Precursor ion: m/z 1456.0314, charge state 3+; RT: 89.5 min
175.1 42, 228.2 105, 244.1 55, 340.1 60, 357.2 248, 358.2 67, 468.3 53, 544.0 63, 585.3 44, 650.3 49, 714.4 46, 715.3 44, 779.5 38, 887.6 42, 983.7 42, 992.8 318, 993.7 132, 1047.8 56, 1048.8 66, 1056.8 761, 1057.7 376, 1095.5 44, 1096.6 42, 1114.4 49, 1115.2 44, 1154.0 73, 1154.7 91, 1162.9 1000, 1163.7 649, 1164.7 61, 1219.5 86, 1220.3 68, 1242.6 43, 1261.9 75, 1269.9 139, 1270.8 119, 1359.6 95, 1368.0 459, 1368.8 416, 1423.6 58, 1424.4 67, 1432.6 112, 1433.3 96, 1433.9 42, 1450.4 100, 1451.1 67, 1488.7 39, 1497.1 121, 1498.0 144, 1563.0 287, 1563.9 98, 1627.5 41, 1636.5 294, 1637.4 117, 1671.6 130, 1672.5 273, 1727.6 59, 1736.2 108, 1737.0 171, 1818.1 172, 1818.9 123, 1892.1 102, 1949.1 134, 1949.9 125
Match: LNEIDFYEAFMEEPVTIPDKPNSEEEIVN(deam)FVEEHRR
Certainty: toss-up, 60%
Close rivals: LNEIDFYEAFMEEPVTIPDKPN(deam)SEEEIVNFVEEHRR [long shot, 15%]
Localization is not certain.
Precursor neutral mass: 4365.072 Da
Fragment annotation for the first candidate:
y19(2+) 1162.9
y17(2+) 1056.8
y23(2+) 1368.0
y16(2+) or y25-H2O(3+) 992.8
y27(2+) 1636.5
y26(2+) 1563.0
b3 357.2
y30(2+) 1818.1
y21(2+) 1269.9
y32(2+) 1949.1
y28(2+) 1671.6
y25(2+) 1497.1
y24(2+) 1432.6
y29(2+) 1736.2
b2 228.2
parent-H2O(3+) 1450.4
y23-H2O(2+) or y23-NH3(2+) 1359.6
y20(2+) 1219.5
y19-H2O(2+) 1154.0
b3 isotope 358.2
b3-NH3 340.1
y3 468.3
y18(2+) 1114.4
y10(2+) 650.3
b6-H2O 714.4
b5 585.3
b9 1095.5
b10 1242.6
y1 175.1
y14(2+) 887.6
y12(2+) 779.5

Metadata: Organism of origin: Homo sapiens. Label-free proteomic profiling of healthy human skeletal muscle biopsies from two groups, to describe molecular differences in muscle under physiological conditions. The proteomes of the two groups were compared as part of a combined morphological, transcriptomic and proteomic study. Sample details: material: skeletal muscle biopsy; clinical group: healthy (no neuromuscular disorder); extract: whole tissue protein lysate, tryptic digest. Protease: trypsin. Spectra from Orbitrap Fusion Lumos, fragmentation method HCD. MS2 resolution: low (0.5 m/z tolerance).